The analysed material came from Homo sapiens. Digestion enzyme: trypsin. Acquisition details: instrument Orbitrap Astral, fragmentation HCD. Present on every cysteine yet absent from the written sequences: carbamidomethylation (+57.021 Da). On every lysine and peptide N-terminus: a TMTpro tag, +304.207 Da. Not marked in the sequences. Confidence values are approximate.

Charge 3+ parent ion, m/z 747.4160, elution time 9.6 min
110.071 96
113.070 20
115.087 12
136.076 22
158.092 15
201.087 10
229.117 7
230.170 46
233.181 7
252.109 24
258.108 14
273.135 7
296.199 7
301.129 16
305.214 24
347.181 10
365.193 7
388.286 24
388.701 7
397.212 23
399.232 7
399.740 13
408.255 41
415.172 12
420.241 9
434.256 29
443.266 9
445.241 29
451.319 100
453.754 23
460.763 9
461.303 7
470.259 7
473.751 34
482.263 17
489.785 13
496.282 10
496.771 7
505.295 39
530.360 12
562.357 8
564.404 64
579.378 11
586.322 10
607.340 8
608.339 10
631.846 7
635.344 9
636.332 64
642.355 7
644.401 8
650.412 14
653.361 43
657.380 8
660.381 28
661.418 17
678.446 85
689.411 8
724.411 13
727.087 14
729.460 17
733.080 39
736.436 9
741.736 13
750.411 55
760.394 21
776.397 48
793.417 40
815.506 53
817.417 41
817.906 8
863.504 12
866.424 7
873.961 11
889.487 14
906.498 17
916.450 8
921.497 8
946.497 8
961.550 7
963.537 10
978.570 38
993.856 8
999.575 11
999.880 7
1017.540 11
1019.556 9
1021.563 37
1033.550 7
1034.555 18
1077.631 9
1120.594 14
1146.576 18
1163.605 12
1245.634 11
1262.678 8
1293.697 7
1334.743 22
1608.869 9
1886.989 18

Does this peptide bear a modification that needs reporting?
Yes. To be listed: citrullination on R4.

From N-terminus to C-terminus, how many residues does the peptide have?
Residues: 14.

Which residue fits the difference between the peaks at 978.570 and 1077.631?
The separation is 99.061, consistent with valine (V) at residue mass 99.068.

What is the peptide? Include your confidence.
{"EAMR(+0.98)IGAEVYHNLK": 0.90}

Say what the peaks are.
[(110.071, "imm H"), (136.076, "imm Y"), (201.087, "internal-AE"), (229.117, "internal-EV"), (252.109, "internal-HN"), (258.108, "internal-GAE"), (273.135, "internal-YH-CO"), (301.129, "internal-YH"), (305.214, "whole tag"), (365.193, "internal-HNL"), (388.701, "b4-NH3++"), (397.212, "b4++"), (399.232, "internal-R(+0.98)IGA"), (399.740, "y4-NH3++"), (408.255, "y4++"), (415.172, "internal-YHN"), (434.256, "b1"), (445.241, "b5-NH3++"), (451.319, "y1"), (453.754, "b5++"), (473.751, "b6-NH3++"), (482.263, "b6++"), (489.785, "y5++"), (505.295, "b2"), (564.404, "y2"), (608.339, "a3"), (631.846, "b9++"), (636.332, "b3"), (661.418, "y3-NH3"), (678.446, "y3"), (724.411, "y10++"), (741.736, "p-NH3+++"), (776.397, "b4-NH3"), (793.417, "b4"), (815.506, "y4"), (889.487, "b5-NH3"), (906.498, "b5"), (946.497, "b6-NH3"), (961.550, "y5-NH3"), (963.537, "b6"), (978.570, "y5"), (1017.540, "b7-NH3"), (1034.555, "b7"), (1077.631, "y6"), (1146.576, "b8-NH3"), (1163.605, "b8"), (1245.634, "b9-NH3"), (1262.678, "b9"), (1334.743, "y9")]

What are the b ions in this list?
b1, b2, b3, b4, b5, b6, b7, b8 and b9.

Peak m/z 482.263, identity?
m/z 482.263: b6++, the first 6 residues (EAMRIG), charge 2+.